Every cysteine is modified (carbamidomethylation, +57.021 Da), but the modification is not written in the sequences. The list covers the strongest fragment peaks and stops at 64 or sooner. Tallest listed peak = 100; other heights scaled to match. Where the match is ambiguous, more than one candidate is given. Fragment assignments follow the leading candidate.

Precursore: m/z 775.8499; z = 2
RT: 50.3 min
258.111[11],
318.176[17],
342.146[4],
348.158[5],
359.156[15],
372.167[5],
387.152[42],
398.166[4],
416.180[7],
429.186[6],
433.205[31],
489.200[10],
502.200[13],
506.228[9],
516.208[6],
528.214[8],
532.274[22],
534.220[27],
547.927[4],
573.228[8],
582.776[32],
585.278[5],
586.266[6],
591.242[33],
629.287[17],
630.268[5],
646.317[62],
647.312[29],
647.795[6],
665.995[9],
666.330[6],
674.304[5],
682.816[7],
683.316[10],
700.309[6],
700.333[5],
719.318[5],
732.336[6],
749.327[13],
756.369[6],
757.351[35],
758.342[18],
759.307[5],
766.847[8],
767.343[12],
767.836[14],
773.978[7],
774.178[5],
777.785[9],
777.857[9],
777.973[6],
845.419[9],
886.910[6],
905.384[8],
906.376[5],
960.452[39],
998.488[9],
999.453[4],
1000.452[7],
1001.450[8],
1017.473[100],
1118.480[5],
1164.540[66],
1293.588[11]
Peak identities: y(3) 318.176, y(4) 433.205, y(5) 532.274, y(6) 646.317, y(8) 960.452, y(9) 1017.473, y(10) 1164.540, y(10)²⁺ 582.776, y(11) 1293.588, y(12)²⁺ 682.816, b(3) 258.111, b(4) 387.152, b(5) 534.220, b(6) 591.242, b(8) 905.384, b(10) 1118.480, y(4)-NH3 416.180, y(6)-NH3 629.287, y(7)-H2O 756.369, y(7)-NH3 757.351, y(9)-H2O 999.453, y(9)-NH3 1000.452, y(12)-NH3²⁺ 674.304, b(5)-H2O 516.208, b(6)-H2O 573.228, b(7)-H2O 759.307, a(4) 359.156, a(5) 506.228, parent-H2O²⁺ 766.847, parent-NH3²⁺ 767.343, int AEF 348.158, int GWQ 372.167, int WQN 429.186, y(12)²⁺ M+1 683.316, y(9)-NH3 M+1 1001.450
Putative IDs: {"DAAEFGWQNVDNGK": 0.99}
PTMs: none | Calculated monoisotopic mass: 1549.6797 Da | Error: +3.6 ppm | Share of listed intensity explained: 74% | Bonds covered: 9 of 13 | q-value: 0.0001

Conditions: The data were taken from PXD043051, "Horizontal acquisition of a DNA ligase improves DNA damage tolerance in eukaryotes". Origin (species): Adineta vaga. The protein sample was treated with trypsin for digestion. The instrument was timsTOF Pro.